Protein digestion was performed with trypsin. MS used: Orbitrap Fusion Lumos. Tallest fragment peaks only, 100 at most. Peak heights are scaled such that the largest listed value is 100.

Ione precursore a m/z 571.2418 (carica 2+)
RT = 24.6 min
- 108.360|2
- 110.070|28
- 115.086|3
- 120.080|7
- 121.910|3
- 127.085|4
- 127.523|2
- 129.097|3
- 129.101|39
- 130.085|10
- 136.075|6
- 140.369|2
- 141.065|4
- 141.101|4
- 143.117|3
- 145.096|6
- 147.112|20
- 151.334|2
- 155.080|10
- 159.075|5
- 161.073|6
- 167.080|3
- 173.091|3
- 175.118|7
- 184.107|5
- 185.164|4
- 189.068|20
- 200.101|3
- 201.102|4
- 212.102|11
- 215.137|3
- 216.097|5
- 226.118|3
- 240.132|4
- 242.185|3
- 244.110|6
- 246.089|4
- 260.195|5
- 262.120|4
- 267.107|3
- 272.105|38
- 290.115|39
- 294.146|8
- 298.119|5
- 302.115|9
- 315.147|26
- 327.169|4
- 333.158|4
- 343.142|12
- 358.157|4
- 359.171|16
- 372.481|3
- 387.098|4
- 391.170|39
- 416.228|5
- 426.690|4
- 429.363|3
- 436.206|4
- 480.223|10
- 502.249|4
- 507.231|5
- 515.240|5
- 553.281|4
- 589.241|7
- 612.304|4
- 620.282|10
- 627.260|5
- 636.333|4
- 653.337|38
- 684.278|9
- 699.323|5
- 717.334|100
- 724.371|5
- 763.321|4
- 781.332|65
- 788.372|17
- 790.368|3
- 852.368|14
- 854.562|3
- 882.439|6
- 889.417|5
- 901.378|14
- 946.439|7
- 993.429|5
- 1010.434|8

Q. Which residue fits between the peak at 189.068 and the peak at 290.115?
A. The step is 101.047; threonine (T) has residue mass 101.048 and matches it.

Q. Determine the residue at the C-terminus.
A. Lysine, K.

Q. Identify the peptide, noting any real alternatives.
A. {"MGTAPGM(+15.99)WM(+15.99)K": "almost certain, 99%"}

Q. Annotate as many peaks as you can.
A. 129.101 is y(1)-18; 130.085 is y(1)-17; 147.112 is y(1); 161.073 is a(2); 189.068 is b(2); 226.118 is internal-APG; 262.120 is a(3); 272.105 is b(3)-18; 290.115 is b(3); 294.146 is y(2); 302.115 is internal-PGM(+15.99); 343.142 is b(4)-18; 359.171 is y(6)-64^2; 391.170 is y(6)^2; 416.228 is y(3)-64; 426.690 is y(7)^2; 480.223 is y(3); 620.282 is y(5)-64; 627.260 is y(4); 684.278 is y(5); 717.334 is y(6)-64; 781.332 is y(6); 788.372 is y(7)-64; 852.368 is y(7); 889.417 is y(8)-64; 946.439 is y(9)-64; 1010.434 is y(9)